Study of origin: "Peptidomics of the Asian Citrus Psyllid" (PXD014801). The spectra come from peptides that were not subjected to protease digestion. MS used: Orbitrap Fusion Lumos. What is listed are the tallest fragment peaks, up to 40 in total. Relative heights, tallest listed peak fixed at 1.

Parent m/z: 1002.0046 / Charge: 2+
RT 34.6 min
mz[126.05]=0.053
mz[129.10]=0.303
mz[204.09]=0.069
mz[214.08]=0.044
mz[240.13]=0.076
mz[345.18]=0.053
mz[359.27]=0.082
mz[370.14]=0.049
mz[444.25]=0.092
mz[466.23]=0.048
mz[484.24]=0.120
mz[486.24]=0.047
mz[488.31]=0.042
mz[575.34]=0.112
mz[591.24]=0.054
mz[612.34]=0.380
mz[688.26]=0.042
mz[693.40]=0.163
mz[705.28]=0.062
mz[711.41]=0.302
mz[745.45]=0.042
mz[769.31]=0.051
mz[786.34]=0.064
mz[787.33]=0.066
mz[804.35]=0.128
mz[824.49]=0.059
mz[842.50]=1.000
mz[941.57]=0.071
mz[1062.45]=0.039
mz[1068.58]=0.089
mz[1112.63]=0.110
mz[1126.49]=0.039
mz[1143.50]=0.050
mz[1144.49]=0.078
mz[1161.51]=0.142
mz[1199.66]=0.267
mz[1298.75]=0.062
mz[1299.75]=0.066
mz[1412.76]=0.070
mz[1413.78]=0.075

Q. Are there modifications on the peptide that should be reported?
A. Modifications to report: none.

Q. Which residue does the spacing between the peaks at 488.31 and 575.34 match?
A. The gap amounts to 87.03; the matching residue is serine (S) at residue mass 87.03.

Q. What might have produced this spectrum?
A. SSGSSGQNVSGNVPGLSEKVL [firm, 99%]

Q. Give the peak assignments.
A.
359.27: y3
488.31: y4
575.34: y5
745.45: y7
842.50: y8
941.57: y9
1112.63: y11
1199.66: y12
1298.75: y13
591.24: b7
705.28: b8
804.35: b9
1062.45: b12
1161.51: b13
824.49: y8-H2O
214.08: b3-H2O
688.26: b8-NH3
786.34: b9-H2O
787.33: b9-NH3
1143.50: b13-H2O
1144.49: b13-NH3
345.18: internal SEK
444.25: internal SEKV
484.24: internal PGLSE
612.34: internal PGLSEK
1299.75: y13 iso1

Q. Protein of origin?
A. Uncharacterized protein LOC113472191 isoform X1 (LOC113472191, A0A3Q0JGY9), residues 25 to 45.